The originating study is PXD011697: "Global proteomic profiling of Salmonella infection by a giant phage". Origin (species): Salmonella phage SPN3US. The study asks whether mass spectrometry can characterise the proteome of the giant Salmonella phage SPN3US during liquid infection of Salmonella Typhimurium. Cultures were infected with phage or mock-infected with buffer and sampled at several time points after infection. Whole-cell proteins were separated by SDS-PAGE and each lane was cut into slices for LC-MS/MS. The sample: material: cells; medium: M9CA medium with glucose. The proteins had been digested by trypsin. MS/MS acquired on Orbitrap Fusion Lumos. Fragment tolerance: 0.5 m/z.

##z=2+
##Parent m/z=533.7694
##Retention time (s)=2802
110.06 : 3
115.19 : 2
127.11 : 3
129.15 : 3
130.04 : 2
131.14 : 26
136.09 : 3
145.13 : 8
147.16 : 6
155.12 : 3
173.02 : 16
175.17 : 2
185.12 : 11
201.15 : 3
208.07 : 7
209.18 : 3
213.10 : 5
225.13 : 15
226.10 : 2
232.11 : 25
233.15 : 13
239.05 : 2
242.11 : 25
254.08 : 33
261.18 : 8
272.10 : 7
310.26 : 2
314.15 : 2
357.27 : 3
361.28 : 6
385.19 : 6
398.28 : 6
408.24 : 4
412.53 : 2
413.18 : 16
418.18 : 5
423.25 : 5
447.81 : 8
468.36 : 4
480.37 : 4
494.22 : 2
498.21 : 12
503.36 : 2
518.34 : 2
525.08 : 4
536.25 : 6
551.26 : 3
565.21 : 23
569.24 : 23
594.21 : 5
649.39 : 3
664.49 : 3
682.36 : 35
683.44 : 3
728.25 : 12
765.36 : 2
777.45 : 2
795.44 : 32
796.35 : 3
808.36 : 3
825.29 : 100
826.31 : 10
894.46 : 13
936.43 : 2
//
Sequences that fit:
1) LQPYFADGR (99%)
Peak assignments: y1+ (175.17), y2+ (232.11), y4+ (418.18), y5+ (565.21), y6+ (728.25), y7+ (825.29), y7++ (413.18), b2+ (242.11), b5+ (649.39), y7-NH3+ (808.36), y8-NH3+ (936.43), b2-NH3+ (225.13), imm Y (136.09), y7+ iso1 (826.31)